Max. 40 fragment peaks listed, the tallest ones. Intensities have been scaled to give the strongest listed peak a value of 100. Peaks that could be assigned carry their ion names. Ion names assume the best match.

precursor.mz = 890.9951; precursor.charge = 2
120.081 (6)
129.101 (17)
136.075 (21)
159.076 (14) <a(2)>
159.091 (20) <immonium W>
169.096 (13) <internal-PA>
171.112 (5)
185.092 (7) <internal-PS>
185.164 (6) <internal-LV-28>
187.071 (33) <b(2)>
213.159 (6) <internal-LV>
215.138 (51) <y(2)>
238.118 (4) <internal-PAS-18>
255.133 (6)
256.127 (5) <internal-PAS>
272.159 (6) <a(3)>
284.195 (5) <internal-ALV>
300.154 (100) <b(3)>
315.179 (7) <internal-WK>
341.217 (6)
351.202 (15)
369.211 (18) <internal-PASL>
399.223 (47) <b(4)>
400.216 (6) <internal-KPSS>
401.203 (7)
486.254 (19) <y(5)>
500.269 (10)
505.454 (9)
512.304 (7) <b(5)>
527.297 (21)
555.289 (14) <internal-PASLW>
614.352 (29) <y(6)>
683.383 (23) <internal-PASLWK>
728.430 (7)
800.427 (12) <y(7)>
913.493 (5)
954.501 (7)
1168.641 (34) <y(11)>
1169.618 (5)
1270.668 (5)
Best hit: DALVLTPASLWKPSSPV
How sure: 99%
Calculated monoisotopic mass: 1779.9771 Da
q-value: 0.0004
Measured neutral mass: 1779.976 Da
Specificity: one end was not made by the enzyme

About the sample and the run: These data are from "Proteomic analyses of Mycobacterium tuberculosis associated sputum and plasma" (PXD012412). The study's record names Mycobacterium tuberculosis and Homo sapiens. Proteomic survey of sputum and blood plasma from people with active tuberculosis, latent tuberculosis and healthy individuals, aiming to find biomarkers that distinguish infection outcomes. Proteins digested by filter-aided sample preparation (FASP) with trypsin; shotgun LC-MS/MS on an Ultimate 3000 nano-LC coupled to a Q Exactive mass spectrometer, data-dependent acquisition. The sample: extract: FASP tryptic digest. Digestion of the proteins employed trypsin. Setup: Q Exactive, HCD.